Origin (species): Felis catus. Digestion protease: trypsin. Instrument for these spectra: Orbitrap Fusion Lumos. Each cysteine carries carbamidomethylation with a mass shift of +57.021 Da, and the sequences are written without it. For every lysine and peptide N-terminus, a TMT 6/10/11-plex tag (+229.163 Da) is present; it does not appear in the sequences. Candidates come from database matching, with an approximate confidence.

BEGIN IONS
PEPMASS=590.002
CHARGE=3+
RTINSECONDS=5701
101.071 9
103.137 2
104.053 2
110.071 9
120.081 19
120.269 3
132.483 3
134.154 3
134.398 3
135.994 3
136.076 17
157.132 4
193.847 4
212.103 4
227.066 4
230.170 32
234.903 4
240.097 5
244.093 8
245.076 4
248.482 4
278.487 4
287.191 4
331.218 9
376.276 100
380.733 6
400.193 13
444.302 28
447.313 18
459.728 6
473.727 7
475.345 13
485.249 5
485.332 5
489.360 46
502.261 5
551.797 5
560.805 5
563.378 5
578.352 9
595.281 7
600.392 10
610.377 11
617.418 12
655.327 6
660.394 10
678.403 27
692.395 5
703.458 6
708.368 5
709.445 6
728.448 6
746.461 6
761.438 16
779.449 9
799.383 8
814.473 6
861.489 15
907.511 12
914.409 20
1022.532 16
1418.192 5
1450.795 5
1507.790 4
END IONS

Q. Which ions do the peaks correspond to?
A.
101.071: Imm-Q
120.081: Imm-F
227.066: internal DE-H2O
230.170: intact tag
244.093: internal QD
245.076: internal DE
331.218: b1
376.276: y1
444.302: b2
489.360: y2
563.378: a3
600.392: y3-NH3
617.418: y3
660.394: b4-H2O
678.403: b4
728.448: y4-H2O
746.461: y4
761.438: b5-H2O
779.449: b5
861.489: y5
907.511: b6
1022.532: b7

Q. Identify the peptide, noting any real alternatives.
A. TIFSTQDEQLK, probability 0.99